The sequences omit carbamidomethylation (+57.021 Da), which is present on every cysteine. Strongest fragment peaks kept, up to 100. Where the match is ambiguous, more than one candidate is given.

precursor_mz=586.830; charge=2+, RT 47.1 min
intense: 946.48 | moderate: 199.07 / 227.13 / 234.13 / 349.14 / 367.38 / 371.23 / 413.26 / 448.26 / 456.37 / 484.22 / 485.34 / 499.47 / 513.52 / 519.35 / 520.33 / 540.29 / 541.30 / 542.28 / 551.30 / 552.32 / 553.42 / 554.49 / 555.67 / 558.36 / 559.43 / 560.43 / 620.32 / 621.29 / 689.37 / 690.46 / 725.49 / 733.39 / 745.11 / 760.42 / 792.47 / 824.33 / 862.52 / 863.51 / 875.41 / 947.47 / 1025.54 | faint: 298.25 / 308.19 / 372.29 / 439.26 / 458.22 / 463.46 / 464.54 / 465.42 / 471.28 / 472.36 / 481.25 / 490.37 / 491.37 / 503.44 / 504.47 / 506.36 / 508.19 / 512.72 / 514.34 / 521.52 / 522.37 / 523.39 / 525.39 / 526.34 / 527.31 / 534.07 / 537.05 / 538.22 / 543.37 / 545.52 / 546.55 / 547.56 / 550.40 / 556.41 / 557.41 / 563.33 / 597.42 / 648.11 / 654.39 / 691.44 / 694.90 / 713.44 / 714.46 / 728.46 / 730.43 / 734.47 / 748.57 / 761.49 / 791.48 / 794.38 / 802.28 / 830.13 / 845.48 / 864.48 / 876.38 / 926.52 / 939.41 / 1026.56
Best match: ILADAIGAVDSK
Confidence: 99%
Mods: none | Molecular formula: C51H89N13O18 | Explained intensity: 38% | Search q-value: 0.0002 | Precursor neutral mass: 1171.645 Da
Fragment ions:
a2	199.07
b2	227.13
y2	234.13
b3	298.25
y3	349.14
b4	413.26
y4	448.26
a5	456.37
b5	484.22
b5 isotope	485.34
y5	519.35
b6	597.42
b7	654.39
y7	689.37
y7 isotope	690.46
b8	725.49
y8	760.42
y8 isotope	761.49
y9	875.41
y9 isotope	876.38
b10	939.41
y10	946.48
y10 isotope	947.47
b11	1026.56

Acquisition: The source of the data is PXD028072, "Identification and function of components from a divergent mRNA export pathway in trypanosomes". The sample is from Trypanosoma cruzi Dm28c. The sample: strain: Dm28c; genotype: wild type. Protease: trypsin. Analysis was carried out on LTQ Orbitrap XL ETD. Expect fragment mass errors of up to 0.5 m/z.